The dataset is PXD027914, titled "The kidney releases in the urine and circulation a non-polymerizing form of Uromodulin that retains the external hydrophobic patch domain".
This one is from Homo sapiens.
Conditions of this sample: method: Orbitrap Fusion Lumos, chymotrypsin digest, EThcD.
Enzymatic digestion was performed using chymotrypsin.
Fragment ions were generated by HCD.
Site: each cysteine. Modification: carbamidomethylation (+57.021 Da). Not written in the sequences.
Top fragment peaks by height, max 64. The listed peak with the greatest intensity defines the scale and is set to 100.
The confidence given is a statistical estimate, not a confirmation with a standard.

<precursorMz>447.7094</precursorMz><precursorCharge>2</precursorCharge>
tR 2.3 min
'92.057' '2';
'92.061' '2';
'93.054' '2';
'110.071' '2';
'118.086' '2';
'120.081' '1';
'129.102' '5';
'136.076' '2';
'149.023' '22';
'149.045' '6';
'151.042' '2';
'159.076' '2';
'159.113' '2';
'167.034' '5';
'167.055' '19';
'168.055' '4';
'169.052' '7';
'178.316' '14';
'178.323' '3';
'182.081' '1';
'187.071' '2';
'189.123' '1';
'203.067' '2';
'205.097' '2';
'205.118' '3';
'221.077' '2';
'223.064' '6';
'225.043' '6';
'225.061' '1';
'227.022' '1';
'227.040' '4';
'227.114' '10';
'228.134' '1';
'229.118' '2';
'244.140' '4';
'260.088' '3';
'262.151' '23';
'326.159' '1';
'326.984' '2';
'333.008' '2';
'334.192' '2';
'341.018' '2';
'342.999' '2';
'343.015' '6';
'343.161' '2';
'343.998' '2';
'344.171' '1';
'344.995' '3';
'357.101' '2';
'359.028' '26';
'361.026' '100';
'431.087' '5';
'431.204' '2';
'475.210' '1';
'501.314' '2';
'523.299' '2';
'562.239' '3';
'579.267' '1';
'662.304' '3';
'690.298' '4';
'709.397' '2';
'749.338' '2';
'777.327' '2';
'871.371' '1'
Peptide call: SCRASQSV, probability 60%
Precursor neutral mass: 893.404 Da
Matched peaks:
118.086 → y1
205.118 → y2
475.210 → b4
562.239 → b5
662.304 → a6
690.298 → b6
749.338 → a7
777.327 → b7